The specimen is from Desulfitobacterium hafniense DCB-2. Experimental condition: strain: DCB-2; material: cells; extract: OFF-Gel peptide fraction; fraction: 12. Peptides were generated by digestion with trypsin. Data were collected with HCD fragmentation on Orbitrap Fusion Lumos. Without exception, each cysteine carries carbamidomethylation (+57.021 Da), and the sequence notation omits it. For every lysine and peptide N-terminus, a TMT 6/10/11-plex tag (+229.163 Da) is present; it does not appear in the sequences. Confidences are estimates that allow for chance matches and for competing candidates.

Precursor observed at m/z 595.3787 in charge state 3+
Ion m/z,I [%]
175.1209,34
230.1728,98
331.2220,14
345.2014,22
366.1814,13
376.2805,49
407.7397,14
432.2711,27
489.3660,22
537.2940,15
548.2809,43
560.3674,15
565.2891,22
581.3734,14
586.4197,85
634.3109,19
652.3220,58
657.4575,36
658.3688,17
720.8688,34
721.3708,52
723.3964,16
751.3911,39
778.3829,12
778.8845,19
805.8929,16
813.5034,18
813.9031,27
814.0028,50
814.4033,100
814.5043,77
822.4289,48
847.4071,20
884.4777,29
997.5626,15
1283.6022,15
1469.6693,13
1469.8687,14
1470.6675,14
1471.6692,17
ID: TTPERSLLAPLK [0.99]
Chemical formula: C75[13C]8H144N18[15N]2O22 | Calculated mass: 1783.0973 Da | Intensity explained: 32% | Cleavages seen: 8 of 11 | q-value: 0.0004 | Observed mass: 1783.114 Da
Fragment matches:
| m/z | ion |
|---|---|
| 230.1728 | tag ion |
| 331.2220 | b1 |
| 376.2805 | y1 |
| 407.7397 | b5^2 |
| 432.2711 | b2 |
| 489.3660 | y2 |
| 586.4197 | y3 |
| 657.4575 | y4 |
| 658.3688 | b4 |
| 884.4777 | b6-NH3 |
| 997.5626 | b7-NH3 |